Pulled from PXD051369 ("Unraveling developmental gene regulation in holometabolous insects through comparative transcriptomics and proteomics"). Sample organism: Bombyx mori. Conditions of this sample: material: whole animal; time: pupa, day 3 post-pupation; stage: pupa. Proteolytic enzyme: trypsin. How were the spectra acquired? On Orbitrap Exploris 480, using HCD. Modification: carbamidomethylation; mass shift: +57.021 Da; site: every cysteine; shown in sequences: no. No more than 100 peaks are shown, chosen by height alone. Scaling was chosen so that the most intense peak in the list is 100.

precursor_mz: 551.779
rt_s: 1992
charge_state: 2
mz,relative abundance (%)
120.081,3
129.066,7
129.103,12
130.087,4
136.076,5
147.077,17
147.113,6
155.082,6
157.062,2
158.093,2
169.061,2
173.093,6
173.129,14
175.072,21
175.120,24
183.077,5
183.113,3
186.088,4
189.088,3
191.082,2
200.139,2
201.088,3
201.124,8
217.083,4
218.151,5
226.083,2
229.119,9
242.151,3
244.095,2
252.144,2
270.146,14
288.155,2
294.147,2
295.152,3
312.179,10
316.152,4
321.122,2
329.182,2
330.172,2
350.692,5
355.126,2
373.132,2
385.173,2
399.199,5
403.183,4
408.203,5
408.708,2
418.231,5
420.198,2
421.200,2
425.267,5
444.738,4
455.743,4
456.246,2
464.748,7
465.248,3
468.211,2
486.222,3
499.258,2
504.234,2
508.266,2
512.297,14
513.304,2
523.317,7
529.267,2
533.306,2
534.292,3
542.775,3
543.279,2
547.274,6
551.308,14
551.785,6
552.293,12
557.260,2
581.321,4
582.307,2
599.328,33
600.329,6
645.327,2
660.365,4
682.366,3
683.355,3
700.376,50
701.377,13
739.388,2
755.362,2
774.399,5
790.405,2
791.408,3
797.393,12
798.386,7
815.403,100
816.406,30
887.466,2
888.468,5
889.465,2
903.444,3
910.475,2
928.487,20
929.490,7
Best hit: SSIDTSSIHR
Assignment confidence: confident
Elemental formula: C44H75N15O18
Share of listed intensity explained: 72%
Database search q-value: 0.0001
Taxon: Bombyx mori
Order not fixed by the main ion series: none
Fragment annotation:
- a2, 147.077
- b2-H2O, 157.062
- y1-NH3, 158.093
- int(SI-CO), 173.129
- b2, 175.072
- y1, 175.120
- int(SI-H2O), 183.113
- int(TS), 189.088
- int(SI), 201.124
- int(DT), 217.083
- int(ID), 229.119
- b3-H2O, 270.146
- b3, 288.155
- y2-NH3, 295.152
- y2, 312.179
- int(SID), 316.152
- y6²⁺, 350.692
- b4-H2O, 385.173
- y7-H2O²⁺, 399.199
- b4, 403.183
- y7²⁺, 408.203
- y7²⁺ isotope, 408.708
- y3, 425.267
- y8-H2O²⁺, 455.743
- y8-H2O²⁺ isotope, 456.246
- y8²⁺, 464.748
- y8²⁺ isotope, 465.248
- b5-H2O, 486.222
- y9-H2O²⁺, 499.258
- b5, 504.234
- y9²⁺, 508.266
- y4, 512.297
- y4 isotope, 513.304
- p-H2O²⁺, 542.775
- p-H2O²⁺ isotope, 543.279
- y5-H2O, 581.321
- y5-NH3, 582.307
- y5, 599.328
- y5 isotope, 600.329
- y6-H2O, 682.366
- y6-NH3, 683.355
- y6, 700.376
- y6 isotope, 701.377
- y7-H2O, 797.393
- y7, 815.403
- y7 isotope, 816.406
- y8-H2O, 910.475
- y8, 928.487
- y8 isotope, 929.490